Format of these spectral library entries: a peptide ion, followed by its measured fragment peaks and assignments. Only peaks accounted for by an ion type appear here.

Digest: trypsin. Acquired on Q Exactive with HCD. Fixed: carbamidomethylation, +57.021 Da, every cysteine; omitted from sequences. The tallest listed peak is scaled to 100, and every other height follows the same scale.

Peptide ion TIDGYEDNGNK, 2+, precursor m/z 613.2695
86.097 9 imm L/I
129.102 10 y1-H2O
136.075 4 imm Y
147.112 4 y1
187.143 100 a2
215.138 17 b2
229.117 3 internal-ID
318.175 3 y3
330.164 4 b3
432.220 6 y4
547.244 5 y5
676.288 7 y6
839.347 3 y7
896.367 10 y8
993.384 2 y9-H2O
994.369 3 y9-NH3
1011.395 43 y9
ID confidence: 0.99

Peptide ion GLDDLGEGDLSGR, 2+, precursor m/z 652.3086
102.055 14 imm E
143.117 60 a2
171.112 37 b2
175.118 28 y1
286.139 14 b3
300.153 16 internal-LGE
319.167 10 y3
401.165 26 b4
432.254 12 y4
604.304 33 y6
643.307 11 precursor-H2O^2
733.342 18 y7
790.365 100 y8
903.449 20 y9
1018.475 14 y10
1133.506 18 y11
ID confidence: 0.99

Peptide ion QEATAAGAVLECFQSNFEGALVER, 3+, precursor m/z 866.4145
258.107 18 b2
304.160 42 y2
403.228 42 y3
516.313 35 y4
572.266 15 b6
644.371 75 y6
700.322 41 b8
773.414 58 y7
781.381 37 b9-H2O
782.370 24 b9-NH3
799.390 58 b9
912.479 23 b10
920.483 47 y8
1034.524 48 y9
1041.524 17 b11
1121.554 100 y10
1232.593 23 y11-NH3
1249.614 49 y11
1396.682 30 y12
1556.708 20 y13
ID confidence: 0.99

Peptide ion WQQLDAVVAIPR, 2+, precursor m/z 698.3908
101.071 15 imm Q
157.133 7 internal-AI-CO
159.091 93 imm W
175.118 15 y1
185.127 5 internal-AI
211.143 7 internal-IP
214.155 6 internal-QL-CO
242.148 10 internal-QL
255.144 6 y2-NH3
257.123 6 internal-QQ
272.170 51 y2
287.149 9 a2
298.117 51 b2-NH3
315.144 53 b2
385.255 15 y3
426.172 7 b3-NH3
443.201 23 b3
456.292 27 y4
532.316 10 y10-H2O^2
555.359 38 y5
596.345 15 y11-H2O^2
654.424 22 y6
725.461 37 y7
840.489 66 y8
953.575 52 y9
1064.611 13 y10-NH3
1081.630 100 y10
1192.664 23 y11-NH3
ID confidence: 0.99

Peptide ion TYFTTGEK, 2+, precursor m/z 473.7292
74.061 14 a1
84.045 6 imm E-H2O
84.081 5 imm K-NH3
120.081 6 imm F
129.102 8 y1-H2O
136.075 12 imm Y
147.112 7 y1
237.122 100 a2
265.116 13 b2
333.175 6 y3
414.195 2 y7-H2O^2
434.223 12 y4
535.268 14 y5
664.320 3 y6-H2O
682.337 58 y6
845.391 6 y7
ID confidence: 0.99